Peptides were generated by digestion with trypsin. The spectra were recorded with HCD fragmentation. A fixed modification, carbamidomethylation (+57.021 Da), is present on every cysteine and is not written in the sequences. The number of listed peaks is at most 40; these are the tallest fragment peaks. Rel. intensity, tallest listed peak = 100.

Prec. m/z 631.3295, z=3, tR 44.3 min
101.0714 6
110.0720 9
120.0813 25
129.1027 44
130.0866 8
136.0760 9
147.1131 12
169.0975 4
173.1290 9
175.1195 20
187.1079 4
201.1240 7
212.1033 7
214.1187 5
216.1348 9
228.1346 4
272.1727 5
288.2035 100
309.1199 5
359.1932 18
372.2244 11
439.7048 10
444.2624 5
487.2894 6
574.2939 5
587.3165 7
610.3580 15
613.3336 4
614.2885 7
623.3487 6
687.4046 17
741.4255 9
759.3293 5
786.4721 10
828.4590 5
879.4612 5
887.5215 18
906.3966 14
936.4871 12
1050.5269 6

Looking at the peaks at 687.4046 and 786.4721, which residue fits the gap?
With a residue mass of 99.0684, valine (V) matches the gap of 99.0675.

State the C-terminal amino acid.
K = lysine.

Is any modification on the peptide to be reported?
Nope.

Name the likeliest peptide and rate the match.
SKQGADDGFVTVSLKPDK, confident

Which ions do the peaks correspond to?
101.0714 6 immonium Q
110.0720 9 unknown
120.0813 25 immonium F
129.1027 44 y1-H2O
130.0866 8 y1-NH3
136.0760 9 unknown
147.1131 12 y1
169.0975 4 unknown
173.1290 9 unknown
175.1195 20 unknown
187.1079 4 unknown
201.1240 7 unknown
212.1033 7 unknown
214.1187 5 unknown
216.1348 9 b2
228.1346 4 unknown
272.1727 5 unknown
288.2035 100 unknown
309.1199 5 unknown
359.1932 18 y3
372.2244 11 unknown
439.7048 10 unknown
444.2624 5 y8²⁺
487.2894 6 y4
574.2939 5 unknown
587.3165 7 unknown
610.3580 15 unknown
613.3336 4 unknown
614.2885 7 unknown
623.3487 6 unknown
687.4046 17 y6
741.4255 9 unknown
759.3293 5 b8
786.4721 10 y7
828.4590 5 unknown
879.4612 5 unknown
887.5215 18 y8
906.3966 14 b9
936.4871 12 unknown
1050.5269 6 unknown